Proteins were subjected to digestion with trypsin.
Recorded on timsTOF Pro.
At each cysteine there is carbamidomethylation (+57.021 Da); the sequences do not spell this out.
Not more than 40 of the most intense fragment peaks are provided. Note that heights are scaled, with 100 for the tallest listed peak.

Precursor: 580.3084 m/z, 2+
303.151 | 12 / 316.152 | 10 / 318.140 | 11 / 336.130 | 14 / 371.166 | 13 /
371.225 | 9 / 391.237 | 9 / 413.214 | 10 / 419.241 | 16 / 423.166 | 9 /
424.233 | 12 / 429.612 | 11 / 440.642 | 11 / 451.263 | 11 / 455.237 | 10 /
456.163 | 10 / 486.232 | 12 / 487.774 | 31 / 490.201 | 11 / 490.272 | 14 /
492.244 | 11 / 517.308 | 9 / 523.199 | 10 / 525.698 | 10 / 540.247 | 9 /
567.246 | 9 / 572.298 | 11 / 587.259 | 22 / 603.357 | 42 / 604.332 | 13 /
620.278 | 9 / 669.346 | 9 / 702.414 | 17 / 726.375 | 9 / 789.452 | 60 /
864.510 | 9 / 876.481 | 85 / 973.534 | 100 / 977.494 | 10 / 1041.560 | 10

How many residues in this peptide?
Its length is 10 residues.

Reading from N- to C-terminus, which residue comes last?
Arginine, written R.

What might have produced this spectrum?
1) WPSSVLAFPR (near certain, 99%)

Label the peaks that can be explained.
371.17 b3+; 371.23 internal SVLA; 490.27 y4+; 603.36 y5+; 789.45 y7+; 876.48 y8+; 973.53 y9+

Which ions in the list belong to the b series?
b3.

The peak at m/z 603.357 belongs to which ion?
The peak at m/z 603.357 comes from y5+, that is, the last 5 residues (LAFPR), charge 1+.

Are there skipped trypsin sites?
None present.